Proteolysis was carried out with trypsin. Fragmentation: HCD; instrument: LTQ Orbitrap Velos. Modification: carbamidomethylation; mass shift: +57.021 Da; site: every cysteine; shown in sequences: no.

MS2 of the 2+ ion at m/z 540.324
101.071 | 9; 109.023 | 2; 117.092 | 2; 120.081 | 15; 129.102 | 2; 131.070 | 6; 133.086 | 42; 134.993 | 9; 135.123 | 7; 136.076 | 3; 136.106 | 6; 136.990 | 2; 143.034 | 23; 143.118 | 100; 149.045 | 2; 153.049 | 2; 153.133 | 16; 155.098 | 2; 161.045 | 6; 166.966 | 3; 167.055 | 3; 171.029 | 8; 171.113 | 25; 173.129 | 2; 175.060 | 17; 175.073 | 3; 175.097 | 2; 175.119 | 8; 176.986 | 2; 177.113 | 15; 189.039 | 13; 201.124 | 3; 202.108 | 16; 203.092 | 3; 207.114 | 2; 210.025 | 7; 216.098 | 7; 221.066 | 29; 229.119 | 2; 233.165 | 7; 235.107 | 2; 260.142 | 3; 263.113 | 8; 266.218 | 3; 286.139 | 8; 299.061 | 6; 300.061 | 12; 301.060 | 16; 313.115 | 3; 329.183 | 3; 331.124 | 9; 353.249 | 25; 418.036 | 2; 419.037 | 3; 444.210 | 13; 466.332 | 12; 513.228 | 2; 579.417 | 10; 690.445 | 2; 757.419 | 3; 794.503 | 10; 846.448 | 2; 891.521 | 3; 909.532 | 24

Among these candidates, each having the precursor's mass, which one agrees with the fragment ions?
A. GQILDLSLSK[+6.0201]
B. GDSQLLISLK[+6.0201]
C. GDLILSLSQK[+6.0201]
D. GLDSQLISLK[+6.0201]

D

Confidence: 0.99
Peak labels:
143.118 → a2
171.113 → b2
353.249 → y3
909.532 → y8
153.133 → y1
444.210 → LDSQ internal
466.332 → y4
794.503 → y7
579.417 → y5
331.124 → DSQ internal
101.071 → Q immonium
286.139 → b3
135.123 → y1-H2O
136.106 → y1-NH3
266.218 → y2
313.115 → DSQ-H2O internal
329.183 → SQL internal
891.521 → y8-H2O
690.445 → y6-NH3